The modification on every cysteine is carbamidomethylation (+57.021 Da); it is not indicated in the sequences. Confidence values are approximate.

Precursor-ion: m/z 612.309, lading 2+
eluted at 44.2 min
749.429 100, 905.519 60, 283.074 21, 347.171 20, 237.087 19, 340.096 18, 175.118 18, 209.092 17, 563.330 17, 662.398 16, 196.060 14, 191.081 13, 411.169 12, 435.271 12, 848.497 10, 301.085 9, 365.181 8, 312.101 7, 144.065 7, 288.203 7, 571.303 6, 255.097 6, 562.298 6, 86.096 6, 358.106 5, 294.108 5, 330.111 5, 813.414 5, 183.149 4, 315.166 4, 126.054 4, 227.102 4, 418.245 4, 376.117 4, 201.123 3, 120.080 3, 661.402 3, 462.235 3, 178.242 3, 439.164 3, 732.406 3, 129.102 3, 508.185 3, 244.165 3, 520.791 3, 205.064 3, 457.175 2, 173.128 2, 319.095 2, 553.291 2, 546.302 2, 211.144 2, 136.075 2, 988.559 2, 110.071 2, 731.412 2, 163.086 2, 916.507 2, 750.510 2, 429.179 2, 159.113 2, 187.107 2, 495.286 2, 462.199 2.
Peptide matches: {"(ac)-EM(ox)GVSVQFIR": 0.85}
Modified residues: acetylation on the N-terminus and oxidation on M2
Calculated monoisotopic mass: 1222.6016 Da
Explained intensity: 57%
Cleavages seen: 8 of 9
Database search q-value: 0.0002
Assigned peaks: imm. L/I 86.096, imm. F 120.080, a(1) 144.065, int. VS-CO 159.113, y(1) 175.118, int. VS 187.107, int. M(ox)G 205.064, b(2)-CH4SO 255.097, y(2) 288.203, b(2)-H2O 301.085, int. SVQ 315.166, b(2) 319.095, b(3)-H2O 358.106, b(3) 376.117, y(3)-NH3 418.245, y(3) 435.271, b(4)-H2O 457.175, int. SVQF 462.235, y(4)-NH3 546.302, y(4) 563.330, y(5) 662.398, y(6)-H2O 731.412, y(6)-NH3 732.406, y(6) 749.429, y(7) 848.497, y(8) 905.519, y(9)-CH4SO 988.559

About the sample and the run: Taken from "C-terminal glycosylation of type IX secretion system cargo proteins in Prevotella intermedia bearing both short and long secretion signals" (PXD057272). Sample origin: Prevotella intermedia ATCC 25611 = DSM 20706. Proteins were proteolysed with trypsin. Mass spectrometer used: Orbitrap Fusion Lumos.